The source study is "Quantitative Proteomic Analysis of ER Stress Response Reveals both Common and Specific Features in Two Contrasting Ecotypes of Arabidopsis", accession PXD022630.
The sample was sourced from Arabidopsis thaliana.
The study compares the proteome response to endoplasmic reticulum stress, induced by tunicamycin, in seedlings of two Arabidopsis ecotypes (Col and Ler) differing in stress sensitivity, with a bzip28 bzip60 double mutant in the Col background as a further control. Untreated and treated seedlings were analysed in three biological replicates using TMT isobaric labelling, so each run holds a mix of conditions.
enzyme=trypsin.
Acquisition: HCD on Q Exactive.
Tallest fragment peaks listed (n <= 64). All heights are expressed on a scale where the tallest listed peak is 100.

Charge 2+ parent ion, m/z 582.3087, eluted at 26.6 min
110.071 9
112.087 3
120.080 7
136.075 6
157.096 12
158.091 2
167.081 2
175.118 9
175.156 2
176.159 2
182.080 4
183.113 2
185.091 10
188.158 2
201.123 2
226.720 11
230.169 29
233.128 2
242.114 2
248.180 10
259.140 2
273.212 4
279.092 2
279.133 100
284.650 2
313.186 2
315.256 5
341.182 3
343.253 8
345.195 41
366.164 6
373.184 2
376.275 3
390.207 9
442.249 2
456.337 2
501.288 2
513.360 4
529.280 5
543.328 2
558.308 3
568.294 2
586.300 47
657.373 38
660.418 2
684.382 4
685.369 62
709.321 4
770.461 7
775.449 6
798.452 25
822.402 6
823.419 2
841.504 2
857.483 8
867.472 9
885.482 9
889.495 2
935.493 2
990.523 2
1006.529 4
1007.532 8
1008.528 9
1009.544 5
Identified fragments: 136.08 imm(Y), 157.10 internal-GV, 167.08 internal-PS-H2O, 182.08 y1, 183.11 internal-LS-H2O, 185.09 internal-PS, 201.12 internal-LS, 230.17 intact tag, 242.11 internal-PSG, 279.13 y2, 341.18 internal-PSGV, 345.20 b1, 366.16 y3, 442.25 b2, 501.29 a3, 529.28 b3, 558.31 a4, 568.29 b4-H2O, 586.30 b4, 657.37 a5, 685.37 b5, 770.46 a6, 798.45 b6, 857.48 a7, 867.47 b7-H2O, 885.48 b7
Leading candidate: (tmt)-DPSGVLSPY [high]
Calculated monoisotopic mass: 1162.6073 Da; Precursor mass error: -3.8 ppm; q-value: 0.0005; Precursor neutral mass: 1162.603 Da; Termini: one end was not made by the enzyme; Order not shown by the fragments: none